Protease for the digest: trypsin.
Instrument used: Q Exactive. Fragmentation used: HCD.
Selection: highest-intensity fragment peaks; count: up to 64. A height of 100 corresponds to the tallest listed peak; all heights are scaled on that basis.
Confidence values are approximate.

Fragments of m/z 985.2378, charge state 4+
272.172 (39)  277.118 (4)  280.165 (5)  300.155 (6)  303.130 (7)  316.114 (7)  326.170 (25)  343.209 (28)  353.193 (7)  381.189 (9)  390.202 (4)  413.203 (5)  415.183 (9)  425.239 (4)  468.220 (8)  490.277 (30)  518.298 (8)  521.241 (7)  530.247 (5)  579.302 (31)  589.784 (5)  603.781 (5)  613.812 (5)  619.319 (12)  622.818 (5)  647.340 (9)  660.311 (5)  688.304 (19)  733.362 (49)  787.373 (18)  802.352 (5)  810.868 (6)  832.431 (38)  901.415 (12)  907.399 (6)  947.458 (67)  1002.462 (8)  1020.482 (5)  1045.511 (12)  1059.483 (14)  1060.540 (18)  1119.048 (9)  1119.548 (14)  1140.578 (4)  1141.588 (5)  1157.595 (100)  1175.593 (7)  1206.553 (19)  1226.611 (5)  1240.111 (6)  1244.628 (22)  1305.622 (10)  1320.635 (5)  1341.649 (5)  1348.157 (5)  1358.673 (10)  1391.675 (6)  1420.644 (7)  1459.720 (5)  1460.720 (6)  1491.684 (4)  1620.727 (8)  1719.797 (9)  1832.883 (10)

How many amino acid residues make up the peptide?
36 residues long.

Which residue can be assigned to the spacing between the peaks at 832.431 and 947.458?
The distance between the peaks is 115.027, which fits the residue mass of aspartate (D), 115.027.

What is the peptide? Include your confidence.
  VSGHSGYVNTGFVDAEVLKEFLETNSPIDVNEFAPR: 99%

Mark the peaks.
1157.595 (y10) | 947.458 (y8) | 733.362 (y6) | 272.172 (y2) | 832.431 (y7) | 579.302 (y10 2+) | 490.277 (y4) | 343.209 (y3) | 326.170 (internal-PID) | 1244.628 (y11) | 688.304 (b7) | 1206.553 (b12) | 1060.540 (y9) | 787.373 (b8) | 1059.483 (b11) | 1119.548 (b21 2+ isotope) | 619.319 (y5) | 901.415 (b9) | 1045.511 (b20 2+) | 1358.673 (y12) | 1305.622 (b13) | 1832.883 (b18) | 1119.048 (b21 2+) | 1719.797 (b17) | 415.183 (internal-VDAE) | 381.189 (b4) | 1620.727 (b16) | 1002.462 (b10) | 518.298 (internal-LKEF) | 468.220 (b5) | 521.241 (b11-H2O 2+) | 353.193 (a4) | 316.114 (internal-DAE) | 303.130 (internal-TNS) | 1420.644 (b14) | 1175.593 (b22 2+) | 1460.720 (y13 isotope) | 300.155 (internal-AEV) | 810.868 (b16 2+) | 1240.111 (b23 2+) | 1459.720 (y13) | 603.781 (b12 2+) | 1341.649 (y12-NH3) | 660.311 (a7) | 413.203 (internal-SPID) | 613.812 (y11-H2O 2+) | 802.352 (b16-NH3 2+) | 622.818 (y11 2+) | 1141.588 (y10-NH3 isotope) | 1226.611 (y11-H2O) | 530.247 (b11 2+) | 425.239 (internal-PIDV) | 390.202 (internal-EFL) | 277.118 (internal-EF) | 1140.578 (y10-NH3) | 1491.684 (b15)